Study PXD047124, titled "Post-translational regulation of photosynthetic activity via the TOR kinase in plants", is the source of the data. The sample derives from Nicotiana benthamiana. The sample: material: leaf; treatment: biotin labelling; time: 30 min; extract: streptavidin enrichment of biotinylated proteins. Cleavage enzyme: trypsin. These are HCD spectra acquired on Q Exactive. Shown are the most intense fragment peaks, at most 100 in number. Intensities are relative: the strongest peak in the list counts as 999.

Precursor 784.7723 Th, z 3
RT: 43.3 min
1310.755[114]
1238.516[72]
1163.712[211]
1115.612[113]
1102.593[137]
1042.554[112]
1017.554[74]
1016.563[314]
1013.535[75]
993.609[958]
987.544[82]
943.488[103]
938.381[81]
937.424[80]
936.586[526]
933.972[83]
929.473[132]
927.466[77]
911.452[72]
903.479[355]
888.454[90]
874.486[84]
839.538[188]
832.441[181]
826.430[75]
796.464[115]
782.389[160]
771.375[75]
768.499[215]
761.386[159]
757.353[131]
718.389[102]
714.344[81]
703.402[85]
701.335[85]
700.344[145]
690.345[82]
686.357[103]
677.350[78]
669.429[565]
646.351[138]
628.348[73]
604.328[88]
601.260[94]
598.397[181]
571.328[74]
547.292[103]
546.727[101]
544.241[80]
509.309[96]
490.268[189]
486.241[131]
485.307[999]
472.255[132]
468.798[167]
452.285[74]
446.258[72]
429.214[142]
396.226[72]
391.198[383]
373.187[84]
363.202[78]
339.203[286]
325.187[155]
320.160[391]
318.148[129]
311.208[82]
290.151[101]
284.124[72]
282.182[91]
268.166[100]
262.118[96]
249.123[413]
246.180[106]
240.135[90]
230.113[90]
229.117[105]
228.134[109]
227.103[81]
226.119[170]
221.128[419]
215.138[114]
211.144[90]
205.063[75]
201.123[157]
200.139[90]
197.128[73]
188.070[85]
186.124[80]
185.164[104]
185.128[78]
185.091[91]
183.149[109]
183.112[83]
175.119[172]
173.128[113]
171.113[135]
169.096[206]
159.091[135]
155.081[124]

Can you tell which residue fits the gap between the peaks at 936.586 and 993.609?
With a residue mass of 57.021, glycine (G) matches the gap of 57.023.

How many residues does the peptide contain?
Its length is 25 residues.

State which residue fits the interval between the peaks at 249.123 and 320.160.
Gap 71.037: alanine (A), residue mass 71.037.

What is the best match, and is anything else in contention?
TFAAVGVDPAIM(+15.99)GIGPAVAIPAAVK [very strong, 99%]

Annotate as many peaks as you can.
155.08  internal GP
169.10  internal PA
171.11  internal AV
183.15  internal IP-CO
185.13  internal AI
205.06  internal M(+15.99)G
211.14  internal IP
221.13  a_2+
226.12  internal GPA
228.13  internal AVG
240.14  internal PAA
246.18  y_2+
249.12  b_2+
268.17  internal IGP
282.18  internal PAI
284.12  internal DPA
290.15  internal FAA
318.15  internal IM(+15.99)G
320.16  b_3+
325.19  internal GIGP
339.20  internal IGPA
363.20  a_4+
373.19  b_4-H2O+
391.20  b_4+
429.21  internal PAIM(+15.99)
452.29  internal PAVAI
468.80  y_10++
472.26  b_5-H2O+
485.31  y_5+
486.24  internal PAIM(+15.99)G
490.27  b_5+
547.29  b_6+
598.40  y_6+
628.35  b_7-H2O+
646.35  b_7+
669.43  y_7+
761.39  b_8+
768.50  y_8+
796.46  y_17++
839.54  y_9+
911.45  b_10-H2O+
929.47  b_10+
936.59  y_10+
993.61  y_11+
1042.55  b_11+
1163.71  y_13+
1310.76  y_14+